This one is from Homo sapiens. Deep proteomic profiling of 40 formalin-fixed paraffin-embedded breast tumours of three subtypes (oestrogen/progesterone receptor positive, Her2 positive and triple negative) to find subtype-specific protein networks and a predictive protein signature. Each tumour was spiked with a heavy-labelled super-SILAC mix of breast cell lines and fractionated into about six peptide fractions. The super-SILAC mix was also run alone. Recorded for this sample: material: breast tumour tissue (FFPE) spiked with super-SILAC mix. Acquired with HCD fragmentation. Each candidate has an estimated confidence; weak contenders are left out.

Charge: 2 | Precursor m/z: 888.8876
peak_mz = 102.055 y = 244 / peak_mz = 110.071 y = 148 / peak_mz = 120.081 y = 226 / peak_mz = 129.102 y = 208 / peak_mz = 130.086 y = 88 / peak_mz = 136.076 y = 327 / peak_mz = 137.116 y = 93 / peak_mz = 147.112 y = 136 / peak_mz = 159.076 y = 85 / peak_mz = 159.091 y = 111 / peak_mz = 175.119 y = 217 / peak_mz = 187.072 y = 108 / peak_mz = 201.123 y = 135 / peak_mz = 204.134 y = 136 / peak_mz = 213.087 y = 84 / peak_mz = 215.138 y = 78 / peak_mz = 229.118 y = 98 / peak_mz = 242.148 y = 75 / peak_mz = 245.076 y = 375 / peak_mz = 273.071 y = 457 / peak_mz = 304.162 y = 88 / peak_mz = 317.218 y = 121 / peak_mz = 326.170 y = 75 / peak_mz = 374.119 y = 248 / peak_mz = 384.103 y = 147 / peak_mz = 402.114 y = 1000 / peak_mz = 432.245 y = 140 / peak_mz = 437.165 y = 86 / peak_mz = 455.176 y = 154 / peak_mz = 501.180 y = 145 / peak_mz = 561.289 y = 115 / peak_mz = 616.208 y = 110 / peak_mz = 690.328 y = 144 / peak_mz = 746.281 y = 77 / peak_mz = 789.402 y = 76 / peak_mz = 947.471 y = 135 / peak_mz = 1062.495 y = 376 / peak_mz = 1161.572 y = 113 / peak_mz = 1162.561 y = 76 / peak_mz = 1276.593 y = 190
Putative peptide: (ac)-DDEVDVDGTVEEDLGK
Estimated confidence: high
Mods: acetylation on the N-terminus; Elemental formula: C72H113N17O35; Share of listed intensity explained: 71%; Species: Homo sapiens; Order taken from the database: D1-D2, G8-T9
Peak annotations: imm. E (102.06), y1-H2O (129.10), y1-NH3 (130.09), y1 (147.11), internal GT (159.08), internal TV (201.12), y2 (204.13), internal EV (229.12), a2 (245.08), b2 (273.07), y3 (317.22), a3 (374.12), b3-H2O (384.10), b3 (402.11), y4 (432.25), b4 (501.18), y5 (561.29), b5 (616.21), y6 (690.33), y7 (789.40), y9 (947.47), y10 (1062.50), y11 (1161.57), y12 (1276.59)